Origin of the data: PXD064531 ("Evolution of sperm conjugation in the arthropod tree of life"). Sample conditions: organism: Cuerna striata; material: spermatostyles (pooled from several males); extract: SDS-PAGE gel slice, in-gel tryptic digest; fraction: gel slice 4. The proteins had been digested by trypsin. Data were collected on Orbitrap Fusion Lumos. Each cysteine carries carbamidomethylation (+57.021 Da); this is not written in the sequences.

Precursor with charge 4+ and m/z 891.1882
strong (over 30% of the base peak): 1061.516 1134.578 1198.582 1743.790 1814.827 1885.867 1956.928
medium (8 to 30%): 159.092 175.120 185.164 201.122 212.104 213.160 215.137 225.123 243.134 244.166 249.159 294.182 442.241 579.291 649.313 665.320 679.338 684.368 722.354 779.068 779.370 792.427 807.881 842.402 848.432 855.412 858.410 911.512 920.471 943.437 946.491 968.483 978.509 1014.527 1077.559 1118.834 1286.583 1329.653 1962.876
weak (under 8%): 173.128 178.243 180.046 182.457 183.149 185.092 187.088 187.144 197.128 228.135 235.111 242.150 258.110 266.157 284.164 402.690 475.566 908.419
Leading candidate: RGIDEIYVDHMLDGEAAAEGATLGVWLEQQFK
Confidence in the match: almost certain
Modified residues: none | Theoretical neutral mass: 3560.7246 Da | Matched intensity: 63% | Backbone bonds with an ion: 18 of 31 | Observed mass: 3560.724 Da | Cleavage: one end was not made by the enzyme | Residues the ladder does not order: R1-D4, E5-I6, Y7-V8, L12-D13, E19-L23, E28-Q30, F31-K32
Peak assignments: 1814.827: b16; 1743.790: b15; 1885.867: b17; 1956.928: b18; 1134.578: y9; 1198.582: b10; 1061.516: b9; 807.881: b14++; 943.437: b17++; 679.338: y5; 779.370: b13++; 665.320: b11++; 946.491: b8; 159.092: Imm-W; 792.427: y6; 978.509: y7; 1077.559: y8; 215.137: internal TL; 294.182: y2; 442.241: b4; 243.134: internal EI; 225.123: internal EI-H2O; 684.368: b6; 197.128: internal TL-H2O; 258.110: internal EQ; 187.144: internal TL-CO